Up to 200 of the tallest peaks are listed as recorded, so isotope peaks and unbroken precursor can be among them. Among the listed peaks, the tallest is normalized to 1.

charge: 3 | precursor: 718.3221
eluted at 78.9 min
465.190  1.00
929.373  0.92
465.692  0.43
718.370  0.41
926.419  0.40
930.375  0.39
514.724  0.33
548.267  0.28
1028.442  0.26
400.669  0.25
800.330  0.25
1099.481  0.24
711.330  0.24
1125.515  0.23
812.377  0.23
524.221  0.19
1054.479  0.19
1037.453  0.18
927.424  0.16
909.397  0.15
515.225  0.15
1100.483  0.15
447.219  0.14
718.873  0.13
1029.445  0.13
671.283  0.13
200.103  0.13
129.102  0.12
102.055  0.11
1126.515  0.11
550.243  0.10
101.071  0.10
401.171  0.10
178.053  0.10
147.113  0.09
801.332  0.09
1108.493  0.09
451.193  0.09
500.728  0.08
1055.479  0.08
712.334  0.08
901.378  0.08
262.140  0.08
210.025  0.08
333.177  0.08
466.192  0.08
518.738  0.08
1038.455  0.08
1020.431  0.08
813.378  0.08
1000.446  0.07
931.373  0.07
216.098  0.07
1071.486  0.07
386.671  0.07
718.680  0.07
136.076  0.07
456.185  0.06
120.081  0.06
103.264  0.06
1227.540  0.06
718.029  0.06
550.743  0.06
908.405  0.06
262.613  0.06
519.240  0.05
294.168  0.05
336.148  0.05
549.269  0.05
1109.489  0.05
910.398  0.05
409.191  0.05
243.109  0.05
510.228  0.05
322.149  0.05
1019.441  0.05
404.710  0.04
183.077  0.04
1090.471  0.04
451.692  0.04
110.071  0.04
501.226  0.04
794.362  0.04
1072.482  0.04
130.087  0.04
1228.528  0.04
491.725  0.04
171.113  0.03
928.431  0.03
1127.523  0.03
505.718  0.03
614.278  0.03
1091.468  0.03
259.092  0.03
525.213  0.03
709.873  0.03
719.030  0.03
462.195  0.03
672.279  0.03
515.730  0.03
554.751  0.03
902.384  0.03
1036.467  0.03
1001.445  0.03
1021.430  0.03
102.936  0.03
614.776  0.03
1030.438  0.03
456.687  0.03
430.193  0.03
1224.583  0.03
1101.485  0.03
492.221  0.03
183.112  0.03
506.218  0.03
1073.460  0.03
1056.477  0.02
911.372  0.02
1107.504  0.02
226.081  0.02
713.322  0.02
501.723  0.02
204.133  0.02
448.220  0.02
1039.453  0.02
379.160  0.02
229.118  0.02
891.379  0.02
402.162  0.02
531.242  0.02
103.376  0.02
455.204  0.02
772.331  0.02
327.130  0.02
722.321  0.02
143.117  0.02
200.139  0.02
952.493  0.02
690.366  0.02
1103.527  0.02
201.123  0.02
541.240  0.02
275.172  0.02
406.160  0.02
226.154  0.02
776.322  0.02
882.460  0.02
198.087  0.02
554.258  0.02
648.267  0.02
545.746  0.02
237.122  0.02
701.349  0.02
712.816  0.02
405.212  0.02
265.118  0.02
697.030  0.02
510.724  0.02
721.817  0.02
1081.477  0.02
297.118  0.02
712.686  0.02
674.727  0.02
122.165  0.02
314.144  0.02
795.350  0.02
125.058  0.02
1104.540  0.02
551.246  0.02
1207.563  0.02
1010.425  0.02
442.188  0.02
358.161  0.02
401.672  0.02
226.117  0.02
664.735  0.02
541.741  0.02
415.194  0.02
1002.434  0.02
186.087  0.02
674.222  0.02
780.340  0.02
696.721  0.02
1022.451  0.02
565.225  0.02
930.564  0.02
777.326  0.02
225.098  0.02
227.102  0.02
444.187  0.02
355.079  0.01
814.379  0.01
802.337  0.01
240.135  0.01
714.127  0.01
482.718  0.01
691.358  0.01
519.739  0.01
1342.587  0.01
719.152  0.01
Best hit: RHDDFEEVAQNTYTNADK - confident
PTMs: none
Molecular formula: C90H133N27O35
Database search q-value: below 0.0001
Protein: Kalirin (KALRN, O60229)
Species: Homo sapiens
Order not shown by the fragments: R1-H2
Assignments:
  465.190 b(7)²⁺
  929.373 b(7)
  465.692 b(7)²⁺ 13C
  926.419 y(8)
  930.375 b(7) 13C
  514.724 b(8)²⁺
  548.267 y(5)
  1028.442 b(8)
  400.669 b(6)²⁺
  800.330 b(6)
  1099.481 b(9)
  711.330 y(6)
  1125.515 y(10)
  812.377 y(7)
  524.221 b(4)
  1054.479 y(9)
  1037.453 y(9)-NH3
  927.424 y(8) 13C
  909.397 y(8)-NH3
  515.225 b(8)²⁺ 13C
  1100.483 b(9) 13C
  447.219 y(4)
  1029.445 b(8) 13C
  671.283 b(5)
  200.103 int(AQ)
  129.102 y(1)-H2O
  102.055 imm. E
  1126.515 y(10) 13C
  550.243 b(9)²⁺
  101.071 imm. Q
  401.171 b(6)²⁺ 13C
  147.113 y(1)
  801.332 b(6) 13C
  1108.493 y(10)-NH3
  1055.479 y(9) 13C
  712.334 y(6) 13C
  901.378 a(7)
  262.140 y(2)
  333.177 y(3)
  466.192 b(7)²⁺ 13C2
  518.738 y(9)-H2O²⁺
  1038.455 y(9)-NH3 13C
  813.378 y(7) 13C
  1000.446 a(8)
  931.373 b(7) 13C2
  216.098 int(NT)
  1071.486 a(9)
  136.076 imm. Y
  456.185 b(7)-H2O²⁺
  120.081 imm. F
  1227.540 b(10)
  550.743 b(9)²⁺ 13C
  908.405 y(8)-H2O
  262.613 b(4)²⁺
  519.240 y(9)-H2O²⁺ 13C
  294.168 b(2)
  336.148 b(5)²⁺
  549.269 y(5) 13C
  1109.489 y(10)-NH3 13C
  910.398 y(8)-NH3 13C
  409.191 b(3)
  243.109 int(QN)
  110.071 imm. H
  794.362 y(7)-H2O
  1072.482 a(9) 13C
  130.087 y(1)-NH3
  171.113 int(VA)
  928.431 y(8) 13C2
  1127.523 y(10) 13C2
  505.718 b(8)-H2O²⁺
  614.278 b(10)²⁺
  259.092 int(EE)
  515.730 b(8)²⁺ 13C2
  554.751 y(10)-NH3²⁺
  902.384 a(7) 13C
  1036.467 y(9)-H2O
  1001.445 a(8) 13C
  614.776 b(10)²⁺ 13C
  456.687 b(7)-H2O²⁺ 13C
  430.193 y(4)-NH3
  1224.583 y(11)
  1101.485 b(9) 13C2
  506.218 b(8)-H2O²⁺ 13C
  1056.477 y(9) 13C2
  1107.504 y(10)-H2O
  713.322 b(12)-H2O²⁺ 13C
  448.220 y(4) 13C
  1039.453 y(9)-NH3 13C2
  379.160 int(NTY)
  229.118 int(EV)
  402.162 int(TNAD)
  531.242 y(5)-NH3
  455.204 y(8)-NH3²⁺
  772.331 a(6)
  722.321 b(12)²⁺ 13C
  143.117 int(VA-CO)
  201.123 int(EV-CO)
  541.240 b(9)-H2O²⁺
  406.160 int(FEE)
  198.087 int(NT-H2O)
  554.258 y(10)-H2O²⁺
  237.122 int(TY-CO)
  712.816 b(12)-H2O²⁺
  265.118 int(TY)
  721.817 b(12)²⁺
  1081.477 b(9)-H2O
  314.144 int(AQN)
  795.350 y(7)-NH3
  551.246 b(9)²⁺ 13C2
  1207.563 y(11)-NH3
  1010.425 b(8)-H2O
  358.161 int(EEV)
  401.672 b(6)²⁺ 13C2
  541.741 b(9)-H2O²⁺ 13C
  415.194 int(AQNT)
  186.087 int(NA)
  814.379 y(7) 13C2
  802.337 b(6) 13C2
  519.739 y(9)-H2O²⁺ 13C2

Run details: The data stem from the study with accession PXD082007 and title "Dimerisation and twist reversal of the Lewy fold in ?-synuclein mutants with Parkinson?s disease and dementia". In terms of species, the sample is from Homo sapiens. The sample: material: brain; extract: sarkosyl-insoluble fraction; clinical group: Parkinson's disease; method: label-free LC-MS/MS, Q Exactive Plus. Enzymatic digestion was performed using trypsin. Which fragmentation method? HCD.